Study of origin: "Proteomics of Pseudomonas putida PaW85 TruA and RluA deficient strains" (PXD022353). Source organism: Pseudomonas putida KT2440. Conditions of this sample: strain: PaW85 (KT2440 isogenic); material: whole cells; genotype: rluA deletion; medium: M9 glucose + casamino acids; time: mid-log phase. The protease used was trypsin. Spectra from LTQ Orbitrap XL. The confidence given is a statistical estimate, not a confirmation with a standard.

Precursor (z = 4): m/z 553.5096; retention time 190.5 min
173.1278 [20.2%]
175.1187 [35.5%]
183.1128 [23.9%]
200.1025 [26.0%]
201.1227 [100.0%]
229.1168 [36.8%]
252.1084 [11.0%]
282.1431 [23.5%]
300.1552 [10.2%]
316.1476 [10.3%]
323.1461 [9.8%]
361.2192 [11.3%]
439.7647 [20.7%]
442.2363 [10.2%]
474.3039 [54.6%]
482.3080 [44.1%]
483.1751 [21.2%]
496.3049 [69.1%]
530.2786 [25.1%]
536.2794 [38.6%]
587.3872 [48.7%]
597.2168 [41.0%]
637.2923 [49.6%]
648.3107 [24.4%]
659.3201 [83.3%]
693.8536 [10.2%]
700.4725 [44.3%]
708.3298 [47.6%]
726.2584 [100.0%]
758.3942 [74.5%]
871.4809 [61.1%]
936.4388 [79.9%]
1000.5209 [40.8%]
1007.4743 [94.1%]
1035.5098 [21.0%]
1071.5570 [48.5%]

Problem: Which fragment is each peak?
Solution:
y1 +R 175.1187
y4 +FAH 530.2786
y5 +E 659.3201
y6 +V 758.3942
y7 +L 871.4809
y8 +E 1000.5209
y9 +A 1071.5570
y9++ 536.2794
y12++ +SDI 693.8536
b2 +HN 252.1084
b3 +A 323.1461
b4 +C[+57.0215] 483.1751
b5 +N 597.2168
b6 +E 726.2584
y16-NH3++ 936.4388
int EV-CO 201.1227
int EV 229.1168
int DIA 300.1552
int EVS 316.1476

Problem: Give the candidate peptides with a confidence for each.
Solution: HNAC[+57.0215]NEVSDIAELVEFAHR
How sure: 99%

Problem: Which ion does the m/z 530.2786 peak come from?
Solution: m/z 530.2786 = y4; the last 4 residues (FAHR), charge 1+.

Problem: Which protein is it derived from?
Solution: Peptidase (ydcP, Q88H64), residues 42 to 60.